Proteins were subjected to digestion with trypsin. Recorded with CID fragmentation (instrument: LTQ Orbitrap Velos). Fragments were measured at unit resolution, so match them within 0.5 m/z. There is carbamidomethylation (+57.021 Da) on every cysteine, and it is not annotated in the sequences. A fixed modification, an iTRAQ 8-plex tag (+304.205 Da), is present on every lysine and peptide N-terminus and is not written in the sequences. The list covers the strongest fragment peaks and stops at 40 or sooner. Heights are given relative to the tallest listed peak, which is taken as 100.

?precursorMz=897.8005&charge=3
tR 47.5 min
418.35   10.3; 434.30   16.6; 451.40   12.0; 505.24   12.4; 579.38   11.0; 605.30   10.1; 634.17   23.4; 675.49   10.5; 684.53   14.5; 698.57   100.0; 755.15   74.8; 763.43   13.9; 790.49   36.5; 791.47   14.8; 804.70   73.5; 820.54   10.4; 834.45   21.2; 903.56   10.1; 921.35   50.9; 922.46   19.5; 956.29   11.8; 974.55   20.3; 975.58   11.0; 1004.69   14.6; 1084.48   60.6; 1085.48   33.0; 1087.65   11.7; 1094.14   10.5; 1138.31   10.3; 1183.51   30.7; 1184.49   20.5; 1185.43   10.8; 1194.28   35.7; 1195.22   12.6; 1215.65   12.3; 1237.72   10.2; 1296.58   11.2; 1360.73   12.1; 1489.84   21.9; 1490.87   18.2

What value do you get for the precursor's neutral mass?
M = (m/z − 1.00728) × 3 = 2690.380 Da.

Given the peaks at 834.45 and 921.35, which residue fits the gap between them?
The distance between the peaks is 86.90, which fits the residue mass of serine (S), 87.03.

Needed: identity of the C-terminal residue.
R = arginine.

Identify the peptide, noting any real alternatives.
- LKTEEGEIVYSAEESENR (almost certain)

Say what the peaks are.
  418.35 b1 or y3
  505.24 y4
  605.30 b5^2
  634.17 y5 or b6^2
  698.57 b7^2
  755.15 b8^2
  763.43 y6
  804.70 b9^2
  834.45 y7
  921.35 y8
  922.46 y8 iso1
  1084.48 y9
  1085.48 y9 iso1
  1094.14 b14^2
  1183.51 y10
  1184.49 y10 iso1
  1296.58 y11